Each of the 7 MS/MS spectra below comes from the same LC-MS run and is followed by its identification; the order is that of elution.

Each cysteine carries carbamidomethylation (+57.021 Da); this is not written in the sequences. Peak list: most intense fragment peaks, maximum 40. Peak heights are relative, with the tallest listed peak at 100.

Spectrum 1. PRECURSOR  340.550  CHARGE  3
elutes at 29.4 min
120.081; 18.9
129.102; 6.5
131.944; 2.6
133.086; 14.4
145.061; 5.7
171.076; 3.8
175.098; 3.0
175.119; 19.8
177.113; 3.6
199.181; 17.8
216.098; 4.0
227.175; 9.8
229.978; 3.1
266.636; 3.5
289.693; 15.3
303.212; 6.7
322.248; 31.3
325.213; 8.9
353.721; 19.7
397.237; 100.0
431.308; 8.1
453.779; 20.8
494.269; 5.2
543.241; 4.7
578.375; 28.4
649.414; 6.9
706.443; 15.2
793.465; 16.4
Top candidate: LLSGAFKKR - high, 99%
Backbone bonds with an ion: 8 of 8
Organism: Homo sapiens
Neutral mass: 1018.628 Da
Order taken from the database: none
Peak assignments: 120.081 Imm-F, 145.061 int. SG, 175.119 y(1), 199.181 a(2), 216.098 int. SGA, 227.175 b(2), 289.693 y(4)++, 303.212 y(2), 325.213 y(5)++, 353.721 y(6)++, 397.237 y(7)++, 431.308 y(3), 453.779 y(8)++, 578.375 y(4), 649.414 y(5), 706.443 y(6), 793.465 y(7)

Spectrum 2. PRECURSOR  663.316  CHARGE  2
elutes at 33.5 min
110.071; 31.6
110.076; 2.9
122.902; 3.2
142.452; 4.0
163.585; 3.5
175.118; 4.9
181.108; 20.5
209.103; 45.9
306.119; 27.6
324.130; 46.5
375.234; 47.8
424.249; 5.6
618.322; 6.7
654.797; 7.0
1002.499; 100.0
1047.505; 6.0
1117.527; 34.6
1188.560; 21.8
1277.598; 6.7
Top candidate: HADPTWQN[+0.9840]SIR - fairly high, 90%; else HADPTWQ[+0.9840]NSIR - very low, 5%
Backbone bonds with an ion: 6 of 10
Organism: Homo sapiens
Neutral mass: 1324.617 Da
Order taken from the database: P4-W6, Q7-N8, S9-I10
Peak assignments, assuming the first: 110.071 Imm-H, 175.118 y(1), 181.108 a(2), 209.103 b(2), 306.119 b(3)-H2O, 324.130 b(3), 375.234 y(3), 618.322 y(5), 654.797 parent-NH3++, 1002.499 y(8), 1117.527 y(9), 1188.560 y(10)

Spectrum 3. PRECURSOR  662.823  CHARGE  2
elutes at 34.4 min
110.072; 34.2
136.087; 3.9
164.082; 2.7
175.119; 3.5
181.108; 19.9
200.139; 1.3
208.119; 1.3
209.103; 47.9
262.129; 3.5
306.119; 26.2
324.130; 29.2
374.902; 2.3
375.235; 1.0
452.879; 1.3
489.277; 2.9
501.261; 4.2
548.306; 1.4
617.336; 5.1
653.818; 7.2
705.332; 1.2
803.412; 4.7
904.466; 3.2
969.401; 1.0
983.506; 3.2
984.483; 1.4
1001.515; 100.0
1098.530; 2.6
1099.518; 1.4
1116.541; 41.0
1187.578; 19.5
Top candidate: HADPTWQNSIR - high, 99%
Backbone bonds with an ion: 9 of 10
Organism: Homo sapiens
Neutral mass: 1323.631 Da
Order taken from the database: S9-I10
Peak assignments: 110.072 Imm-H, 175.119 y(1), 181.108 a(2), 209.103 b(2), 306.119 b(3)-H2O, 324.130 b(3), 375.235 y(3), 489.277 y(4), 501.261 y(8)++, 617.336 y(5), 653.818 parent-H2O++, 803.412 y(6), 904.466 y(7), 983.506 y(8)-H2O, 984.483 y(8)-NH3, 1001.515 y(8), 1098.530 y(9)-H2O, 1099.518 y(9)-NH3, 1116.541 y(9), 1187.578 y(10)

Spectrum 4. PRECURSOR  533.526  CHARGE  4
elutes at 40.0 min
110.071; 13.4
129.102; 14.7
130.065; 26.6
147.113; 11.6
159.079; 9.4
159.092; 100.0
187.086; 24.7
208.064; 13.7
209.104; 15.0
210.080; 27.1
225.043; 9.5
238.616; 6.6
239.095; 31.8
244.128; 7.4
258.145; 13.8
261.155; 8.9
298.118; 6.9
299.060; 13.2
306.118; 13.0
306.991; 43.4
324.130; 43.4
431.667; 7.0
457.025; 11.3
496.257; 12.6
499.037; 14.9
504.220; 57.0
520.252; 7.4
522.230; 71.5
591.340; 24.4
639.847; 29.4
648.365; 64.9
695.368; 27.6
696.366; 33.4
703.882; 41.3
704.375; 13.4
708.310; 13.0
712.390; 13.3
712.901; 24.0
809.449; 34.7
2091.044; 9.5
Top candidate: HADPTWQNSIRHNLSLNK - fairly high, 90%
Backbone bonds with an ion: 8 of 17
Organism: Homo sapiens
Neutral mass: 2130.075 Da
Order taken from the database: H1-A2, P4-T5, S9-L16
Peak assignments: 110.071 Imm-H, 129.102 y(1)-H2O, 147.113 y(1), 159.092 Imm-W, 209.104 b(2), 244.128 y(2)-NH3, 261.155 y(2), 306.118 b(3)-H2O, 324.130 b(3), 504.220 b(5)-H2O, 522.230 b(5), 591.340 y(10)++, 639.847 y(11)-NH3++, 648.365 y(11)++, 703.882 y(12)-NH3++, 708.310 b(6), 712.390 y(12)++

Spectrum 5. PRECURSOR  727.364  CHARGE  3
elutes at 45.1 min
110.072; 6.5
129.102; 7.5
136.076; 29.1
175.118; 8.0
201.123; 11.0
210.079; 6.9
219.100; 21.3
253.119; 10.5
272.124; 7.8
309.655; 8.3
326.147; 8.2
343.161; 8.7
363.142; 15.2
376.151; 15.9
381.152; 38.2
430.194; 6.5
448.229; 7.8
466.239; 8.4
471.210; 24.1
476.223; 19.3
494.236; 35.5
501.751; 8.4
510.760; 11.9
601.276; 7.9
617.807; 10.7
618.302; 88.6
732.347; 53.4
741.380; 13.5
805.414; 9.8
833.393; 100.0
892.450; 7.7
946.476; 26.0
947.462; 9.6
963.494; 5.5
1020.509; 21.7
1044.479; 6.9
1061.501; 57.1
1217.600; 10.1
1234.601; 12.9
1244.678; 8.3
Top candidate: ENHIPTLSAGVDITNPNMTR - high, 99%
Backbone bonds with an ion: 12 of 19
Organism: Homo sapiens
Neutral mass: 2179.070 Da
Order taken from the database: E1-H3, P5-L7, P16-T19
Peak assignments: 110.072 Imm-H, 175.118 y(1), 201.123 int. LS, 272.124 int. GVD, 309.655 y(5)++, 326.147 int. NPN, 343.161 int. AGVD, 363.142 b(3)-H2O, 381.152 b(3), 466.239 a(4), 476.223 b(4)-H2O, 494.236 b(4), 501.751 b(10)-H2O++, 510.760 b(10)++, 601.276 y(5)-NH3, 617.807 b(12)++, 618.302 y(5), 732.347 y(6), 805.414 b(7), 833.393 y(7), 892.450 b(8), 946.476 y(8), 963.494 b(9), 1020.509 b(10), 1044.479 y(9)-NH3, 1061.501 y(9), 1217.600 y(11), 1234.601 b(12)

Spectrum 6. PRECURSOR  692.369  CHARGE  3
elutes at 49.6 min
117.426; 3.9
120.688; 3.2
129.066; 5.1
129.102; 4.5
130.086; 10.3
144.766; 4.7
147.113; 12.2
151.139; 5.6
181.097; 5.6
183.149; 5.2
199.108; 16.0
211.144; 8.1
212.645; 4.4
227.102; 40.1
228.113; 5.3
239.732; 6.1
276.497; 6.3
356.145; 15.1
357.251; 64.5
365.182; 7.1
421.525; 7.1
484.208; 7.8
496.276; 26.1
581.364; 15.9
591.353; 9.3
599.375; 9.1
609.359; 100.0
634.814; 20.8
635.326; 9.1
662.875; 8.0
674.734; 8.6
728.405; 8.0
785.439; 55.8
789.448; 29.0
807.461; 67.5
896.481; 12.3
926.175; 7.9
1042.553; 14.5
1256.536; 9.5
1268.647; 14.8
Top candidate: PPSTLLPTPEEQGELEPLK - high, 99%
Backbone bonds with an ion: 8 of 18
Organism: Homo sapiens
Neutral mass: 2074.085 Da
Order taken from the database: P1-L5, P7-T8, P9-E10, E11-Q12, G13-E14, L15-E16, P17-L18
Peak assignments: 129.102 y(1)-H2O, 130.086 y(1)-NH3, 147.113 y(1), 181.097 int. PT-H2O, 183.149 int. LP-CO, 199.108 int. PT, 211.144 int. LP, 227.102 int. PE, 356.145 int. PEE, 357.251 y(3), 365.182 b(4)-H2O, 496.276 b(5), 581.364 y(5)-H2O, 591.353 b(6)-H2O, 599.375 y(5), 609.359 b(6), 634.814 y(11)++, 785.439 y(7), 789.448 b(8)-H2O, 807.461 b(8), 896.481 y(8)-NH3, 1042.553 y(9), 1268.647 y(11)

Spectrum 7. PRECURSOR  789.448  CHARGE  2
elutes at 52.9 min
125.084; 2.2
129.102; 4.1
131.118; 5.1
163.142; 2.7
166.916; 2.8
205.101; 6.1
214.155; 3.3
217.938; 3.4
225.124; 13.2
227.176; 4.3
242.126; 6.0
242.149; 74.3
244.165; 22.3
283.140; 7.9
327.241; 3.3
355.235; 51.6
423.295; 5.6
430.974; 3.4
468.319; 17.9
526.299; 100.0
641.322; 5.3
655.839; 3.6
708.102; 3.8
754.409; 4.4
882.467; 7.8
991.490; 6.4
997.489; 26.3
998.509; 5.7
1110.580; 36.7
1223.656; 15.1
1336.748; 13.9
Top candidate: LQLILDQLDPGQPK - high, 99%
Backbone bonds with an ion: 9 of 13
Organism: Homo sapiens
Neutral mass: 1576.881 Da
Order taken from the database: L1-Q2, P10-Q12, P13-K14
Peak assignments: 129.102 y(1)-H2O, 214.155 a(2), 225.124 b(2)-NH3, 227.176 int. LI, 242.149 b(2), 244.165 y(2), 283.140 int. PGQ, 327.241 a(3), 355.235 b(3), 468.319 b(4), 526.299 y(5), 641.322 y(6), 754.409 y(7), 882.467 y(8), 997.489 y(9), 1110.580 y(10), 1223.656 y(11), 1336.748 y(12)

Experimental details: The sample comes from Homo sapiens. The proteins underwent trypsin digestion. Peptide fragmentation: HCD.